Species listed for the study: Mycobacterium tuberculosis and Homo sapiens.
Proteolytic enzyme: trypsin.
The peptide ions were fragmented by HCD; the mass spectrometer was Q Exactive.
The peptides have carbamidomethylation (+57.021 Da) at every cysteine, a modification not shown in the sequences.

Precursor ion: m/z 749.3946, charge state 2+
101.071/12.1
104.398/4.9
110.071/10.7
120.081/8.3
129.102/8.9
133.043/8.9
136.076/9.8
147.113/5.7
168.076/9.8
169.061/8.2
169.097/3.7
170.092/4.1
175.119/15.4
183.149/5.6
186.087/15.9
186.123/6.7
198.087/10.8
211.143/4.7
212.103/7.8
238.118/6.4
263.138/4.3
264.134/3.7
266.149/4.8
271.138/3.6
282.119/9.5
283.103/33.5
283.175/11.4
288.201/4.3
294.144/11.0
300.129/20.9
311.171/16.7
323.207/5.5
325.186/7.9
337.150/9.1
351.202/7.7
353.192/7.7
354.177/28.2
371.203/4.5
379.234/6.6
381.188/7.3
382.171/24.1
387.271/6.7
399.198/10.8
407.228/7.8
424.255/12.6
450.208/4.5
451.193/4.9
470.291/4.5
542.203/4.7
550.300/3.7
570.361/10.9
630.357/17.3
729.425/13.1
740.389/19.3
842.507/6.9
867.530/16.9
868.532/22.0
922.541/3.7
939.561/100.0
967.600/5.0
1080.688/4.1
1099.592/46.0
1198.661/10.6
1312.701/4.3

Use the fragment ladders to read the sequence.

With a charge of 2+, the precursor at m/z 749.3946 amounts to 1496.775 Da as a neutral molecule.

y ladder from the C-terminus, baseline water + proton = 19.018:
y1 175.119: +156.101 = R
y2 288.201: +113.082 = L/I
y3 387.271: +99.070 = V
y5 630.357: +243.086 = a gap (could be D + Q, or E + N, or G + W, in either order)
y6 729.425: +99.068 = V
y7 842.507: +113.082 = L/I
y8 939.561: +97.054 = P
y9 1099.592: +160.031 = C(+57.02)
y10 1198.661: +99.069 = V
y11 1312.701: +114.040 = N
The gap from the last y ion to the whole peptide (MH+) is 185.08, which corresponds to a gap (could be A + N, or G + Q, in either order)

b ions in order from the N-terminus, measured from a proton (1.007):
b2 186.087: +185.080 = a gap (could be A + N, or G + Q, in either order)
b3 300.129: +114.042 = N
b4 399.198: +99.069 = V

These singly charged ions give only part of the sequence: <185.080>NVCPLV<243.086>VLR. Any L could be I.

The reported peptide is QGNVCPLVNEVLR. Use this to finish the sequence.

QG accounts for the 185.080 gap (calc. 185.080).
NE accounts for the 243.086 gap (calc. 243.086).
Total: 1496.777 Da calculated, 1496.775 Da from the precursor.

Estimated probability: 99%
Ion assignments:
| m/z | ion |
|---|---|
| 101.071 | a1 |
| 133.043 | imm. C(cam) |
| 168.076 | b2-H2O |
| 169.061 | b2-NH3 |
| 175.119 | y1 |
| 183.149 | int(PL-CO) |
| 186.087 | b2 |
| 211.143 | int(PL) |
| 271.138 | int(GNV) |
| 282.119 | b3-H2O |
| 283.103 | b3-NH3 |
| 288.201 | y2 |
| 300.129 | b3 |
| 371.203 | a4 |
| 381.188 | b4-H2O |
| 382.171 | b4-NH3 |
| 387.271 | y3 |
| 399.198 | b4 |
| 424.255 | int(PLVN) |
| 542.203 | b5-NH3 |
| 550.300 | y9^2 |
| 630.357 | y5 |
| 729.425 | y6 |
| 740.389 | prec-H2O^2 |
| 842.507 | y7 |
| 922.541 | y8-NH3 |
| 939.561 | y8 |
| 1099.592 | y9 |
| 1198.661 | y10 |
| 1312.701 | y11 |